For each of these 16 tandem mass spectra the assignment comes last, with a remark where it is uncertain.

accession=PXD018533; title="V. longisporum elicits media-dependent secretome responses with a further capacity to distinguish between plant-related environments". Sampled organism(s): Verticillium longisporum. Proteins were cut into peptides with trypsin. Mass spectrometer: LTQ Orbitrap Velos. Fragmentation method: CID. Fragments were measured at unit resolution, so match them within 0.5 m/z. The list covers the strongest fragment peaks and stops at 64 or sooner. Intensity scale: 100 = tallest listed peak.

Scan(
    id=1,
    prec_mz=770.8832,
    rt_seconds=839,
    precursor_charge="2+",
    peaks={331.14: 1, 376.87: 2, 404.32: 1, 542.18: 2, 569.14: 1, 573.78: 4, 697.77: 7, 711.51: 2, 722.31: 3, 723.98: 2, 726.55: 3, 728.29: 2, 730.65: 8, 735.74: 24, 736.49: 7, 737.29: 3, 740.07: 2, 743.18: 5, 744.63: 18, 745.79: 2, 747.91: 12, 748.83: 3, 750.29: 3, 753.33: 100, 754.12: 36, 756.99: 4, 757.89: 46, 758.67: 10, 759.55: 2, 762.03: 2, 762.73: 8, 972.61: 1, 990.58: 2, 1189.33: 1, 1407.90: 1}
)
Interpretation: unidentified

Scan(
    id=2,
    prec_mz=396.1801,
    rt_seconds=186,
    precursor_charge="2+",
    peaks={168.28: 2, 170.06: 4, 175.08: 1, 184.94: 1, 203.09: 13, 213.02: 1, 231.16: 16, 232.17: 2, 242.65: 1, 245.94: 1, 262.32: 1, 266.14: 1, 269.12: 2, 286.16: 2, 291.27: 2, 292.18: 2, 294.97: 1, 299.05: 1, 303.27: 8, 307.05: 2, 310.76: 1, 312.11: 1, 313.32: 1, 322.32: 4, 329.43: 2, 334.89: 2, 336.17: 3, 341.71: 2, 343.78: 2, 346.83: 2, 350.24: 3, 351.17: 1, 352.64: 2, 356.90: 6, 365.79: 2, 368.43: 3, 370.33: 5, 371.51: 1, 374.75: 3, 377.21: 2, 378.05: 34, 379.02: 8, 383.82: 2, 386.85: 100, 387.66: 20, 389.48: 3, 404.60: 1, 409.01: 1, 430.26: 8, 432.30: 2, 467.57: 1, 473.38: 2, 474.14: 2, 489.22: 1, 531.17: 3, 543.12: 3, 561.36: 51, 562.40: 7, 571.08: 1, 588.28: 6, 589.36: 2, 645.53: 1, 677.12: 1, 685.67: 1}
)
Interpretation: unknown

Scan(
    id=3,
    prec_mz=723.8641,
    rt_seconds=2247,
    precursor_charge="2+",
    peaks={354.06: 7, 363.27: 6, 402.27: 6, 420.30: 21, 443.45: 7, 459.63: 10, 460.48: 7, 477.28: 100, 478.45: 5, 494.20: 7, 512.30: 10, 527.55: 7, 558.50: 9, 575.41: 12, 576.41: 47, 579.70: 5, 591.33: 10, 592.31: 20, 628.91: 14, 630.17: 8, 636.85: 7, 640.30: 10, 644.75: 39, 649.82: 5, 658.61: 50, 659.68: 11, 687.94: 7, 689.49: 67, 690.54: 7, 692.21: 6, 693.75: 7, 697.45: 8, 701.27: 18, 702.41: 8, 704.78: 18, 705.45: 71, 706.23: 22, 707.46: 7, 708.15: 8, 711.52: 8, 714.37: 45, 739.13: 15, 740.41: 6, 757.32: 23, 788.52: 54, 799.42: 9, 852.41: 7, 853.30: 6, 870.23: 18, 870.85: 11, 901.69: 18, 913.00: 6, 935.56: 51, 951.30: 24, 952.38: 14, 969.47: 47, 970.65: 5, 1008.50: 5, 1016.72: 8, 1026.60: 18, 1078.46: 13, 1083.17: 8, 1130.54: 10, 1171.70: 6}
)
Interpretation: no reliable match

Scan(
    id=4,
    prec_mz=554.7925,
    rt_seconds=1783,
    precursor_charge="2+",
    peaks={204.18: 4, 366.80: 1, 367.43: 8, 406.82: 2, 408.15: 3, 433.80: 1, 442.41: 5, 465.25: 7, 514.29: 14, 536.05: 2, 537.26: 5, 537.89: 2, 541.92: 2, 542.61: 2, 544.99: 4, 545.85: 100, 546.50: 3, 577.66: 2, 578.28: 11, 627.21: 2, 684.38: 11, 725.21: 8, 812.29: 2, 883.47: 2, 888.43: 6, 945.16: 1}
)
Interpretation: QPAQGLFYGK
Assignment confidence: 0.99
Mods: none
Identified fragments: 204.18 y2; 367.43 y3; 408.15 b4-NH3; 442.41 y8++; 465.25 b5-NH3; 514.29 y4; 545.85 precursor-H2O++; 578.28 b6-NH3; 684.38 y6; 725.21 b7-NH3; 812.29 y7; 888.43 b8-NH3

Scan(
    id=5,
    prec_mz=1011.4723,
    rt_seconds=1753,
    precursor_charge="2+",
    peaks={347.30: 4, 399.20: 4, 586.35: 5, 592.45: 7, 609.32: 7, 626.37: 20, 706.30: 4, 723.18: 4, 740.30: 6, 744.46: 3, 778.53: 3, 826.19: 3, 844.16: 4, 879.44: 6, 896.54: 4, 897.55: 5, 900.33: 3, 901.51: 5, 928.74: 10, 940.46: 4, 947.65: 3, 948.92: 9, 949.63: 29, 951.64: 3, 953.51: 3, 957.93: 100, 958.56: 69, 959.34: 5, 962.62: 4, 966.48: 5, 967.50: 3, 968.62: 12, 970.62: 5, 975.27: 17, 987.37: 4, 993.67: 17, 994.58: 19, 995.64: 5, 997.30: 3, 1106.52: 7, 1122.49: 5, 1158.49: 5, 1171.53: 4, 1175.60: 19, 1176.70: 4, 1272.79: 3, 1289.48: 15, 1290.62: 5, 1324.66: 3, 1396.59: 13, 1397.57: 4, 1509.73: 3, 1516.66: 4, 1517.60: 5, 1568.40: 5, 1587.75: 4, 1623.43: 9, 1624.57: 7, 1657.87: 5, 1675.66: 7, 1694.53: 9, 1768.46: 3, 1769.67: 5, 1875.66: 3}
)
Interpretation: unknown

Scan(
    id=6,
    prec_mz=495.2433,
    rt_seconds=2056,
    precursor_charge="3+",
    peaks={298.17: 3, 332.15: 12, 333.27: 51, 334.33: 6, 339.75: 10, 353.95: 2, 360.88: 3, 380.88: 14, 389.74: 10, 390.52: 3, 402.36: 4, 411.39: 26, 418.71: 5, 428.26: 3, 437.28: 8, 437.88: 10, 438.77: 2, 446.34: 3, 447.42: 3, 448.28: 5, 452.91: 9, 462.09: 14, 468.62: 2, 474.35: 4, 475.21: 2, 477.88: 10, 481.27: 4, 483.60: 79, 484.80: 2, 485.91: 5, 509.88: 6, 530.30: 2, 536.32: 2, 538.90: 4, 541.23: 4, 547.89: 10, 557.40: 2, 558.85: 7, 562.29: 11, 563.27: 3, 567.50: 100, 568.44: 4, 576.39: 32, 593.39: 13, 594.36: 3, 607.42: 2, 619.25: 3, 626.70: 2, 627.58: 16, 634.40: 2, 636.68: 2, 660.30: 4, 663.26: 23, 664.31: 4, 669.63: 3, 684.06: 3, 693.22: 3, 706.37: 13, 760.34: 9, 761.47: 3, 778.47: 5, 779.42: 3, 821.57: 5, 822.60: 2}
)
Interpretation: no peptide assigned

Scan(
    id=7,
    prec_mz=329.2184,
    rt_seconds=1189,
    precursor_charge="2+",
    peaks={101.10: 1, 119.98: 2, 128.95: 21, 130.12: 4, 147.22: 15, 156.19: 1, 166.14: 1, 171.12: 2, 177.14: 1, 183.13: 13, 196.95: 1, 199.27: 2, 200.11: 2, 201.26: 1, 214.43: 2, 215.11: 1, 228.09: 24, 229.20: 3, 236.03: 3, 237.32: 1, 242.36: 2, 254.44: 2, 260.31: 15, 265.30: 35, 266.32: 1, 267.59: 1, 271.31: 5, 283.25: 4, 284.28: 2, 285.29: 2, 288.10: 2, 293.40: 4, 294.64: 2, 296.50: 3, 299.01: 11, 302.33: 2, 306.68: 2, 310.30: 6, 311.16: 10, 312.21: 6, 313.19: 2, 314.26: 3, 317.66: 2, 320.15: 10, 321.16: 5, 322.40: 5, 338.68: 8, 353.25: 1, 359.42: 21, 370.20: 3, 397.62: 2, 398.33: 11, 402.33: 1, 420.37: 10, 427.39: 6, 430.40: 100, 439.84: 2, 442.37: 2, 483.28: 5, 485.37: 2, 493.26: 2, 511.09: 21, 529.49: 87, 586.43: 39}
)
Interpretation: AGVAVLK
Assignment confidence: 0.90
Mods: none
Identified fragments: 147.22 y1; 228.09 b3; 260.31 y2; 265.30 y5++; 320.15 precursor-H2O++; 359.42 y3; 398.33 b5; 430.40 y4; 529.49 y5; 586.43 y6

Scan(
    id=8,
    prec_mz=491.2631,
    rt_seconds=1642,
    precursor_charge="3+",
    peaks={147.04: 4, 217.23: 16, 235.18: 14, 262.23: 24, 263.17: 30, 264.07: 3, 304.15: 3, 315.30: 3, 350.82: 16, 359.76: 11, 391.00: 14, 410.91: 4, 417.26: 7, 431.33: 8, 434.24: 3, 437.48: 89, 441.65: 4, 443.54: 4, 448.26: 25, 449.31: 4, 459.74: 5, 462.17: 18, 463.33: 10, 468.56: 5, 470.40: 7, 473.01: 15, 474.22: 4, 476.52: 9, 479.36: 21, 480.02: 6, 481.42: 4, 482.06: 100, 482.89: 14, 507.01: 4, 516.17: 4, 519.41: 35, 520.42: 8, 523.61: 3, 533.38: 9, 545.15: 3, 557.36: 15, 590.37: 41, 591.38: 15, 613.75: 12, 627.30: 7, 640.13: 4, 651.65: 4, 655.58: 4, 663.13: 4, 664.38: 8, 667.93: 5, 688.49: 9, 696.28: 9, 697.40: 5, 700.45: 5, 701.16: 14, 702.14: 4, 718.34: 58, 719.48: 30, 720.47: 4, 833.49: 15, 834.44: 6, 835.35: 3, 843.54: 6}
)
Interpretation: unknown

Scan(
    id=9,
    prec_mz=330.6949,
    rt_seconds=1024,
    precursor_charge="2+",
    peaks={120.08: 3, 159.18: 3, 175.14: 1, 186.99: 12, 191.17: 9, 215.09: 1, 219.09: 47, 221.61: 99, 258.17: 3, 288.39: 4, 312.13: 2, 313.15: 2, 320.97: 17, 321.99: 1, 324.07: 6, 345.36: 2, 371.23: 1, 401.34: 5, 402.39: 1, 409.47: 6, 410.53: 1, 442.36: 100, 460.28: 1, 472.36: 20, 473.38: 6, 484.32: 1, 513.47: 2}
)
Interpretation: unidentified

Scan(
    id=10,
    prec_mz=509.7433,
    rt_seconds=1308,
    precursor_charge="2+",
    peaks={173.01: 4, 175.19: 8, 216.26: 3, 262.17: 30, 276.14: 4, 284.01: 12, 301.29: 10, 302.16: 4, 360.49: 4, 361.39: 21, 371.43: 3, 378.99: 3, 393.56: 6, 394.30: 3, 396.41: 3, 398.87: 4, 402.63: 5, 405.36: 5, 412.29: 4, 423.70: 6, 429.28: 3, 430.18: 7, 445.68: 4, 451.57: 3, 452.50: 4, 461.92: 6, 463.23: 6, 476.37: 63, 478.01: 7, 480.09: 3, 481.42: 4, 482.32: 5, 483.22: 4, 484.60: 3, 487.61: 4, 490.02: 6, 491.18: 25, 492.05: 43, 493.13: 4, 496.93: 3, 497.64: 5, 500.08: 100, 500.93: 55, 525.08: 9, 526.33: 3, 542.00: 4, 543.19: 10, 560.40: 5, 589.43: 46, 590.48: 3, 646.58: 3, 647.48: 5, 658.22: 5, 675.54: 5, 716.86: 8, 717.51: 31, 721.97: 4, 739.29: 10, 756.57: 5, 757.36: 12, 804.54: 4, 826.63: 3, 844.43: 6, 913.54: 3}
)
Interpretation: no reliable match

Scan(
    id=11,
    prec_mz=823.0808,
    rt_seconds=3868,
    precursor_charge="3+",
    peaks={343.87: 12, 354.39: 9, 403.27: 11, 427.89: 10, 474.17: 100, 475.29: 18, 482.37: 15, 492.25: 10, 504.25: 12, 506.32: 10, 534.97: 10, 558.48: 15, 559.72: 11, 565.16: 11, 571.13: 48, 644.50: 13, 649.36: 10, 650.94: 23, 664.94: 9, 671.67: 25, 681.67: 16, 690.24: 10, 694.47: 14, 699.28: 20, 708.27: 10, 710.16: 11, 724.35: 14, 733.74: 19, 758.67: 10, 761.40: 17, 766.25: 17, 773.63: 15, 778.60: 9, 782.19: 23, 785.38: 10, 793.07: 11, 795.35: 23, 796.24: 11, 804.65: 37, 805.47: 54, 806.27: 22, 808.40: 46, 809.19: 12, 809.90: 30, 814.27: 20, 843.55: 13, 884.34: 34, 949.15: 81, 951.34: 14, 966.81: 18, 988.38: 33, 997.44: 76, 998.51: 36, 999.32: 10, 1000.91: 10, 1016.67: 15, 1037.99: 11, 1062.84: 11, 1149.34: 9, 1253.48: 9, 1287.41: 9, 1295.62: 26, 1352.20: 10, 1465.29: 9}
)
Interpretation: (ac)-AETQVQPAC(cam)LIVIDGWGIPSDR
Assignment confidence: 0.90
Mods: acetylation on the N-terminus and carbamidomethylation on C9
Identified fragments: 474.17 y4; 475.29 y4 13C; 558.48 y10++; 571.13 b5; 644.50 y6; 699.28 b6; 724.35 b13-H2O++; 733.74 b13++; 949.15 y17++; 988.38 b18-H2O++; 997.44 b18++; 1062.84 y19++; 1253.48 b11

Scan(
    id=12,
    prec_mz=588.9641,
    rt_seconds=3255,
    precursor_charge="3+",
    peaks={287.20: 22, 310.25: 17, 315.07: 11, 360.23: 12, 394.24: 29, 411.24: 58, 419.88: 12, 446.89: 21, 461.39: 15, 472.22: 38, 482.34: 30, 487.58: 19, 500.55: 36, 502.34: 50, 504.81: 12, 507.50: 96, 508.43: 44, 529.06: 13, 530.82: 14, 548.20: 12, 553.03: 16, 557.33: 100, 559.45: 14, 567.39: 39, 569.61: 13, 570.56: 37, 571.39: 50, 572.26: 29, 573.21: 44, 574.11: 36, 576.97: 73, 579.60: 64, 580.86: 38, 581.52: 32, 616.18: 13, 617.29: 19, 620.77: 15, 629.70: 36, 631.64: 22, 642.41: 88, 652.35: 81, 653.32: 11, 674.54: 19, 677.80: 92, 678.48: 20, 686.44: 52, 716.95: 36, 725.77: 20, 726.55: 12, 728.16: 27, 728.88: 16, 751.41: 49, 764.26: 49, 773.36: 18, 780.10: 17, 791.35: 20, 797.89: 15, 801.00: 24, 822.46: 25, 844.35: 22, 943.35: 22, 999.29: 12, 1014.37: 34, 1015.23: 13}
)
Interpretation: ALHDTFAAFGNILSC(cam)K
Assignment confidence: 0.25
Identified fragments: 394.24 y3; 507.50 y4 or b10-H2O++; 573.21 b11++; 629.70 b12++; 686.44 b13++; 773.36 y7-H2O; 791.35 y7; 801.00 b15-H2O++

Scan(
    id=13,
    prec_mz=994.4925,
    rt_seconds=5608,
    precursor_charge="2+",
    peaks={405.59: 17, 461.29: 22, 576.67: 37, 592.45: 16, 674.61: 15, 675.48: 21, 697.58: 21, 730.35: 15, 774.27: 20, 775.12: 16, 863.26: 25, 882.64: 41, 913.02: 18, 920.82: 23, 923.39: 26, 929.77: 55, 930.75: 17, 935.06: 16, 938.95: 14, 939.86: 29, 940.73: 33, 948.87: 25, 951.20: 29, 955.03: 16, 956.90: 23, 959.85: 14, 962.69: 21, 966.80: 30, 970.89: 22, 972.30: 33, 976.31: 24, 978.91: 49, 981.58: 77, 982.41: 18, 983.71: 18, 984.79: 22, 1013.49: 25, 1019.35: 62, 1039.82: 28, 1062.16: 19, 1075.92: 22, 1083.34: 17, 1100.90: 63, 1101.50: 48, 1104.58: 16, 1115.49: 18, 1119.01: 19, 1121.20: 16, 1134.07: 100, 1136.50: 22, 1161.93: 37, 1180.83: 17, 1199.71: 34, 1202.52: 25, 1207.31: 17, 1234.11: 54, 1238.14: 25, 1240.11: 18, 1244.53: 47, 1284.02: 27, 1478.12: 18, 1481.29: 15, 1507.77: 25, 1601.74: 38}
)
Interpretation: unknown

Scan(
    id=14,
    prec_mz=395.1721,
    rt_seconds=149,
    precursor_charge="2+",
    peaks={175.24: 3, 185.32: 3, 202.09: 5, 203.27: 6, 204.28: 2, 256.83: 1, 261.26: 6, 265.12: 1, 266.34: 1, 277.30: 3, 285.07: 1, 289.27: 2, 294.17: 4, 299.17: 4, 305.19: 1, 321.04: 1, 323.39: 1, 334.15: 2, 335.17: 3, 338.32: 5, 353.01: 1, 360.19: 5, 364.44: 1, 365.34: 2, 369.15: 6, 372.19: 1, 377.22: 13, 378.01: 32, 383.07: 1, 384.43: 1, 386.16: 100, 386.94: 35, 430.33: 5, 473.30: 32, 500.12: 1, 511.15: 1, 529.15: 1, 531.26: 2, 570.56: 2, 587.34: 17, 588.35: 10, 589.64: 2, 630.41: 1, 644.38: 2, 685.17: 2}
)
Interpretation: DSNPDNK
Assignment confidence: 0.30
Identified fragments: 175.24 a2; 185.32 b2-H2O; 203.27 b2; 261.26 y2; 289.27 a3; 294.17 y5++; 299.17 b3-H2O; 386.16 precursor-H2O++; 473.30 y4; 587.34 y5

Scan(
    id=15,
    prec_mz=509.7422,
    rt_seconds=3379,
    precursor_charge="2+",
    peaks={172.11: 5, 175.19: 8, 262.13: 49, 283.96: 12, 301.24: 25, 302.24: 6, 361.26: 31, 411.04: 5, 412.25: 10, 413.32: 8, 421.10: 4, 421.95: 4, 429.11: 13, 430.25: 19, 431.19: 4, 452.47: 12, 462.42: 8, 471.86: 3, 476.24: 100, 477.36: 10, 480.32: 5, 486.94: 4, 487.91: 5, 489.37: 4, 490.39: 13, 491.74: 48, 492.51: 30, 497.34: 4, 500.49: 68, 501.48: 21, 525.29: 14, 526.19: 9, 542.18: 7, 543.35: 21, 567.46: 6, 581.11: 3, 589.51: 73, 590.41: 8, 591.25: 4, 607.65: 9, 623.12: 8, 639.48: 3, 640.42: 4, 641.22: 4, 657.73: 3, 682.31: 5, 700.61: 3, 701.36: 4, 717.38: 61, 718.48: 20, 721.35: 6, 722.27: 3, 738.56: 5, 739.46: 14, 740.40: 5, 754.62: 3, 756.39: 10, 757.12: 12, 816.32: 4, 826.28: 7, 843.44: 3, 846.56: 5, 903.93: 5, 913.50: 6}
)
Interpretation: none found

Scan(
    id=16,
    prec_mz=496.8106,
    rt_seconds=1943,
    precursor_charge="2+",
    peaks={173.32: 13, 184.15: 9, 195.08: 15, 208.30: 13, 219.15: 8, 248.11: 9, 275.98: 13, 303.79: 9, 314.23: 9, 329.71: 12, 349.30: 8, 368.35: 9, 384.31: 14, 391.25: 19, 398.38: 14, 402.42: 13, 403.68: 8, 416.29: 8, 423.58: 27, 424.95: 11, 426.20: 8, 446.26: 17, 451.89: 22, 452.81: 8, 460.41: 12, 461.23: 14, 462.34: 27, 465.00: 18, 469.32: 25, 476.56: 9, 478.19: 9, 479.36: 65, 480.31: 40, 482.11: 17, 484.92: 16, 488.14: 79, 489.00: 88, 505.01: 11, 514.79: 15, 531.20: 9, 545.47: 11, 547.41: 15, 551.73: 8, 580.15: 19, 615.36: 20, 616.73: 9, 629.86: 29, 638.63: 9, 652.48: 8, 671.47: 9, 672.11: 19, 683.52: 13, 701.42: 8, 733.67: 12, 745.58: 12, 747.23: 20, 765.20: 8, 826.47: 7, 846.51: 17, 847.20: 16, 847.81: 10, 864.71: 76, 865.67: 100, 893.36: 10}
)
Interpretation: KYGLSIALK
Assignment confidence: 0.65
Identified fragments: 349.30 b3; 462.34 b4; 488.14 precursor-H2O++; 531.20 b5-H2O or y5; 683.52 y7-H2O; 701.42 y7; 733.67 b7; 846.51 b8; 864.71 y8